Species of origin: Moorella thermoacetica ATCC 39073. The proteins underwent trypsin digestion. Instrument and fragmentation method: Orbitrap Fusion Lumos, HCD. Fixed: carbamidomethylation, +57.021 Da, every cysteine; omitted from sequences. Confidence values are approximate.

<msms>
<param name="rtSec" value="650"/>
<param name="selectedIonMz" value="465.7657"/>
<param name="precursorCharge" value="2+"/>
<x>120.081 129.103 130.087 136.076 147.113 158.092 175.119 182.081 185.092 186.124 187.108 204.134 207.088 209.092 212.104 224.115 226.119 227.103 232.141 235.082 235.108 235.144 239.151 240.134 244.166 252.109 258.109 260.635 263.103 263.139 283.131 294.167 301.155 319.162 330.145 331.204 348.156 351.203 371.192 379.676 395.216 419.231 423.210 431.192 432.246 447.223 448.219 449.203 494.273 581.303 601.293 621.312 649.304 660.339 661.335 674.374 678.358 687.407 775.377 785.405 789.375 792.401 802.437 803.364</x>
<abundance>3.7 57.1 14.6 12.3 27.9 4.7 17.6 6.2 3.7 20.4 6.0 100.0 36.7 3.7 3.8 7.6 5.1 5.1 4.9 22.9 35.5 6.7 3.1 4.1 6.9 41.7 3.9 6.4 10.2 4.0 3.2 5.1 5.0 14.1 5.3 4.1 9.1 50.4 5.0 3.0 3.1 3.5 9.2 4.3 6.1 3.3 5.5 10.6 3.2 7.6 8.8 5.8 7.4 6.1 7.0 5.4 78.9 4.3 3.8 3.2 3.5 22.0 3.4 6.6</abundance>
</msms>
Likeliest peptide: KQEIIDGK, probability 0.99
Elemental formula: C40H71N11O14
Calculated mass: 929.5182 Da
Precursor error: -1.4 ppm
Backbone bonds with an ion: 6 of 7
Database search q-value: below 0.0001
Precursor neutral mass: 929.517 Da
Stretches of unproven order: E3-I4
Fragment annotation:
- y(2), 204.134
- y(1)-18, 129.103
- y(1), 147.113
- y(2)-18, 186.124
- y(1)-17, 130.087
- y(3), 319.162
- y(4), 432.246
- y(2)-17, 187.108
- y(6), 674.374
- internal QEI, 371.192
- b(2)-17, 240.134
- y(7), 802.437
- y(7)-17, 785.405
- b(2)-18, 239.151